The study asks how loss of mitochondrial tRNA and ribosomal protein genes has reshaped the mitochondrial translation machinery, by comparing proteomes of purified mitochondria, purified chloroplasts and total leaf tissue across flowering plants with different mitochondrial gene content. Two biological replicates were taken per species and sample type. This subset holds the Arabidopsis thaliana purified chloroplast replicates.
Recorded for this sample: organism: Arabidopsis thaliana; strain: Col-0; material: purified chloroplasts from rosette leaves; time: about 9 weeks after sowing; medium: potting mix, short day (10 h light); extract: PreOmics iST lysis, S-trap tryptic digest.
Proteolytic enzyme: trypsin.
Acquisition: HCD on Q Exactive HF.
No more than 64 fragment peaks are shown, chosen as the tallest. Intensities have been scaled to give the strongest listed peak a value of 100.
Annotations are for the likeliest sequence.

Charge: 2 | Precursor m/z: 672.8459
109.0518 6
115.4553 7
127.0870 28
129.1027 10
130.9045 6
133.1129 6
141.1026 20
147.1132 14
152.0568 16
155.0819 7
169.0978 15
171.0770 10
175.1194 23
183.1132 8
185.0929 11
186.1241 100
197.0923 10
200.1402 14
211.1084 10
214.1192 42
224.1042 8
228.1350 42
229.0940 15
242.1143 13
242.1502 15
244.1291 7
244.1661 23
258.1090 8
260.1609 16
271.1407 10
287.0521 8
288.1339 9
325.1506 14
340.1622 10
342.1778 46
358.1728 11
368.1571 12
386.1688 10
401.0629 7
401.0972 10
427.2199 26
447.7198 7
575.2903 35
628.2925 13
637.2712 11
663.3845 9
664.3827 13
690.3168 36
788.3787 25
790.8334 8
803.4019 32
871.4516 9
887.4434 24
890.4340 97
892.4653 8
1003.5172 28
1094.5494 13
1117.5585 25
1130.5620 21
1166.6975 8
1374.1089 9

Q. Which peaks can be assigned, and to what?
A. 175.1194 -> y1, 200.1402 -> a2, 211.1084 -> b2-NH3, 228.1350 -> b2, 325.1506 -> b3-NH3, 342.1778 -> b3, 575.2903 -> y5, 690.3168 -> y6, 803.4019 -> y7, 890.4340 -> y8, 1003.5172 -> y9, 1117.5585 -> y10

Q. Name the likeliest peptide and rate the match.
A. LNNLSIDSQNAR (prob. 0.99)

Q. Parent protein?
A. Protein MULTIPLE CHLOROPLAST DIVISION SITE 1 (MCD1, Q8GWA7, Arabidopsis thaliana), residues 301 to 312; number of other genes with the same peptide: 1.

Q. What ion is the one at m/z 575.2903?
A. The peak at m/z 575.2903 comes from y5, that is, the last 5 residues (SQNAR), charge 1+.

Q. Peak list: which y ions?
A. y1, y5, y6, y7, y8, y9 and y10.

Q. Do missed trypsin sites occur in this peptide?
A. No, none.